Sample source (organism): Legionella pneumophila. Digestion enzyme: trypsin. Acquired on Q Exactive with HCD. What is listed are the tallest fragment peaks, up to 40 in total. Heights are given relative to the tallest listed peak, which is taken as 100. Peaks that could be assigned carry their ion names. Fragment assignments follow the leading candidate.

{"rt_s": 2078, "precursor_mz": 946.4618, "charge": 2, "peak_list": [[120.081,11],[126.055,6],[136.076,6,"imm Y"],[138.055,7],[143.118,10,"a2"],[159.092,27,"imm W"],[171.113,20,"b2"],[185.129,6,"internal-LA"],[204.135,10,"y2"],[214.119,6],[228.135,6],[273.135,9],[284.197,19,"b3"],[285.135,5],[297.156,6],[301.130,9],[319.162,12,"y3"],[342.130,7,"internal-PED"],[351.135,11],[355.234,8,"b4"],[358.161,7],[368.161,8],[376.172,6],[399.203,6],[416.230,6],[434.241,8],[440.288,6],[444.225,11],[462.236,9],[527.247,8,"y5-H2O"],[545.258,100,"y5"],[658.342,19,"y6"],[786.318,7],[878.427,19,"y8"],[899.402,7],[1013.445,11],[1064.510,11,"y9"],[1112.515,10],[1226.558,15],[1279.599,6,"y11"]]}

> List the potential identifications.
AVLAEESQWGYLPEDGK
Match probability: 99%
Other possibilities: none close

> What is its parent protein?
Patatin-like phospholipase family protein (I8Y58_001567, A0AAN5KRB5), residues 365 to 381 (other genes whose proteins hold it: 4).

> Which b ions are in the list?
b2, b3 and b4.

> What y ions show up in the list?
y2, y3, y5, y6, y8, y9 and y11.